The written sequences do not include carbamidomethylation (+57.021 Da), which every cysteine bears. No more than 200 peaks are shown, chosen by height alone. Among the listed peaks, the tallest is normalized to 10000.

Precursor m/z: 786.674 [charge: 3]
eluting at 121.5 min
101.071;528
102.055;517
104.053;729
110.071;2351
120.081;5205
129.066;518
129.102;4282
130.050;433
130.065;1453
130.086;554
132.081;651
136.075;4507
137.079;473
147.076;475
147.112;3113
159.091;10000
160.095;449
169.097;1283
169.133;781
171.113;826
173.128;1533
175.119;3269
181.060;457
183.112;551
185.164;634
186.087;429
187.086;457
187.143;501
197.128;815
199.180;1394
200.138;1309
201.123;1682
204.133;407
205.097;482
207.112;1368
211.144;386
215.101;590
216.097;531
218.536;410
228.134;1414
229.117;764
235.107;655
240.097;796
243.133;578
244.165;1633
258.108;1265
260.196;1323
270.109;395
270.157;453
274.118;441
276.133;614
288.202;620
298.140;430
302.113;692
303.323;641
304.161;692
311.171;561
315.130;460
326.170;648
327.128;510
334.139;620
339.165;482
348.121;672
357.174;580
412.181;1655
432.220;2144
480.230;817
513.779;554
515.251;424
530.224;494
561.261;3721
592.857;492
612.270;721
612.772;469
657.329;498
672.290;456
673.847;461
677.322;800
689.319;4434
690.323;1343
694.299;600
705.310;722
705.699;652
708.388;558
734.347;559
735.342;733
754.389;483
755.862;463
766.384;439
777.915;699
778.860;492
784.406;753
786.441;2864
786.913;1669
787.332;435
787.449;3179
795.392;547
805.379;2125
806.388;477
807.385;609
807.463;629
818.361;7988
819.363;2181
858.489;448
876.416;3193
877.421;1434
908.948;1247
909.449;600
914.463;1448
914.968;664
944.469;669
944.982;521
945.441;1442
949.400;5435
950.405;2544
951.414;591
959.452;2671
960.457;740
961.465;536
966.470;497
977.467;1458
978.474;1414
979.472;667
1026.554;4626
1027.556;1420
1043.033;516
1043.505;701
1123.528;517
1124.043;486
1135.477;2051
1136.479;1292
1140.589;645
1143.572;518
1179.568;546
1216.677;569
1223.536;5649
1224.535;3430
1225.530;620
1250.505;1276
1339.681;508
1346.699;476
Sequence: [+26.0157]-IGEVHDGAATMDWMEQEQER 0.50
Identified fragments: 101.071 immonium Q | 102.055 immonium E | 104.053 immonium M | 110.071 immonium H | 129.066 internal-GA | 159.091 immonium W | 160.095 immonium W M+1 | 169.133 a2 | 175.119 y1 | 197.128 b2 | 201.123 internal-EV-28 | 229.117 internal-EV | 240.097 internal-EQ-18 | 258.108 internal-EQ | 274.118 internal-DW-28 | 302.113 internal-DW | 304.161 y2 | 315.130 internal-DGAA | 326.170 b3 | 339.165 b6^2+ | 348.121 internal-TMD | 432.220 y3 | 480.230 b10-18^2+ | 561.261 y4 | 612.270 b12^2+ | 612.772 b12^2+ M+1 | 672.290 y5-17 | 677.322 b6 | 689.319 y5 | 690.323 y5 M+1 | 705.310 b13^2+ | 734.347 b7 | 805.379 b8 | 806.388 b8 M+1 | 818.361 y6 | 819.363 y6 M+1 | 876.416 b9 | 877.421 b9 M+1 | 949.400 y7 | 950.405 y7 M+1 | 951.414 y7 M+2 | 959.452 b10-18 | 960.457 b10-18 M+1 | 961.465 b10-18 M+2 | 977.467 b10 | 978.474 b10 M+1 | 979.472 b10 M+2 | 1135.477 y8 | 1136.479 y8 M+1 | 1223.536 b12 | 1224.535 b12 M+1 | 1225.530 b12 M+2 | 1250.505 y9

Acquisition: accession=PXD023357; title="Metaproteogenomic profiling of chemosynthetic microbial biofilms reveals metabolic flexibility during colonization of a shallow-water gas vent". The digestion used trypsin.